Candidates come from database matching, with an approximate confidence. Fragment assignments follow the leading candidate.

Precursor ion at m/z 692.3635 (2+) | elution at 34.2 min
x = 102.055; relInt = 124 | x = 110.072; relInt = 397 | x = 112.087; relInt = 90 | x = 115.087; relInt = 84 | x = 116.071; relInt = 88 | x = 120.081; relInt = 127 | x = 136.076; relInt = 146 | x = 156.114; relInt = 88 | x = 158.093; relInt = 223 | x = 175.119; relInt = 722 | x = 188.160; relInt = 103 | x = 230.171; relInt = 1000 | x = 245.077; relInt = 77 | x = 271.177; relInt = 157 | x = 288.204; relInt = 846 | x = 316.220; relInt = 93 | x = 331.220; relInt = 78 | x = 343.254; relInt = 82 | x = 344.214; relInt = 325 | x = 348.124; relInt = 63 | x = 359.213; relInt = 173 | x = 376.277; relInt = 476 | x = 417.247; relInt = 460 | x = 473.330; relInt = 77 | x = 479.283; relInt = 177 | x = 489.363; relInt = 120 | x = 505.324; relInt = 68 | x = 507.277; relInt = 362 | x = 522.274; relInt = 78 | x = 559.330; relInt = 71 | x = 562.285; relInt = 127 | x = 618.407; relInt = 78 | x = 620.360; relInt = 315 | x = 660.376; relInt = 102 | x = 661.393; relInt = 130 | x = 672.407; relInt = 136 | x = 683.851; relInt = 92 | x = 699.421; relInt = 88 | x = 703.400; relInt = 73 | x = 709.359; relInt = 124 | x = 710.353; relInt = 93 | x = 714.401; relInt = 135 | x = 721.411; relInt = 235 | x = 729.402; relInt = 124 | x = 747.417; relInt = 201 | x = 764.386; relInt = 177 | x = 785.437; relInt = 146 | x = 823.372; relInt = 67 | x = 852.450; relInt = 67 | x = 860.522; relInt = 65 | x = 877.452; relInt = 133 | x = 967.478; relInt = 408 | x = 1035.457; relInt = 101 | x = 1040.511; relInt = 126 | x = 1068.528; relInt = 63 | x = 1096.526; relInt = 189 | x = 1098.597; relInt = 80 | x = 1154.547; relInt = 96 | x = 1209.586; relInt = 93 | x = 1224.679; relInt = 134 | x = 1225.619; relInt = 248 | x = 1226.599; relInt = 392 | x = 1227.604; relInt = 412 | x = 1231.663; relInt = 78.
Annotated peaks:
y1	175.12
y2	288.20
y3	417.25
y7	877.45
y8	1040.51
b1	344.21
b2	507.28
b3	620.36
b4	721.41
b5	852.45
b6	967.48
b7	1096.53
y1-NH3	158.09
y2-NH3	271.18
b4-H2O	703.40
a1	316.22
a2	479.28
a7	1068.53
prec-NH3++	683.85
DE internal	245.08
TMD internal	348.12
Imm-E	102.06
Imm-R-NH3	112.09
Imm-Y	136.08
whole tag	230.17
Putative peptide: (tmt)-NYITMDELR
How sure: high
Mods: a TMT 6/10/11-plex tag on the N-terminus
Formula: C57[13C]4H99N14[15N]O19S
Precursor error: +4.2 ppm
Bonds covered: 8 of 8
From protein: Alpha-actinin-1 (ACTN1, P12814)
Precursor neutral mass: 1382.712 Da
Residues the ladder does not order: none

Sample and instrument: Material from Homo sapiens was analysed. Experimental condition: run type: fraction series; material: synovial tissue; mixed groups: rheumatoid arthritis pools and osteoarthritis pools; extract: high pH reversed-phase peptide fraction. The protease here was trypsin. How were the spectra acquired? On Q Exactive, using HCD.